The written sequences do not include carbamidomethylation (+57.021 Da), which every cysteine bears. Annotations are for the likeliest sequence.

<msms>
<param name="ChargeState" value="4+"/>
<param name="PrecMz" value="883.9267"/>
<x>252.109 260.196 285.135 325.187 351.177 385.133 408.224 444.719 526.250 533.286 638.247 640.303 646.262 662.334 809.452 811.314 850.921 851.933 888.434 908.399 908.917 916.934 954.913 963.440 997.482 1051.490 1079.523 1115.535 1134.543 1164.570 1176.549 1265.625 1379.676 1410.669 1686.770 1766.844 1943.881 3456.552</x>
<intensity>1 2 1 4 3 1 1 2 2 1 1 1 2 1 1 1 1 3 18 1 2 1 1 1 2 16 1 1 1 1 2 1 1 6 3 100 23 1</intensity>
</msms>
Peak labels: 252.109 -> b_3; 325.187 -> int. PIN; 351.177 -> b_4; 444.719 -> y_8^2; 526.250 -> y_9^2; 533.286 -> y_5; 662.334 -> y_6; 811.314 -> b_8; 850.921 -> y_15-17^2; 888.434 -> y_8; 908.399 -> b_17^2; 963.440 -> b_18-18^2; 1051.490 -> y_9; 1134.543 -> b_21^2; 1164.570 -> y_10; 1176.549 -> b_22-17^2; 1265.625 -> y_11; 1379.676 -> y_12; 1410.669 -> b_14; 1686.770 -> b_16; 1766.844 -> parent^2; 1943.881 -> b_18
Match: GHGVSEEDKGFGPIFEEQPINTIYPEESLEGK
Reliability: probable, 90%
Modified residues: none | Share of listed intensity explained: 89% | Bonds covered: 14 of 31 | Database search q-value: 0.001 | Protein: Contactin-1 (CNTN1, Q12860) | Residues: 29-60 | Protein's organism: Homo sapiens | Measured neutral mass: 3531.678 Da | Specificity: one end was not made by the enzyme

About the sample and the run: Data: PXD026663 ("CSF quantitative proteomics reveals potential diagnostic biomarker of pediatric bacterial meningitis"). Taxon: Homo sapiens. The sample: material: cerebrospinal fluid. Cleaved with trypsin. Instrument used: Q Exactive. Note that fragments of known charge are reported as if singly charged.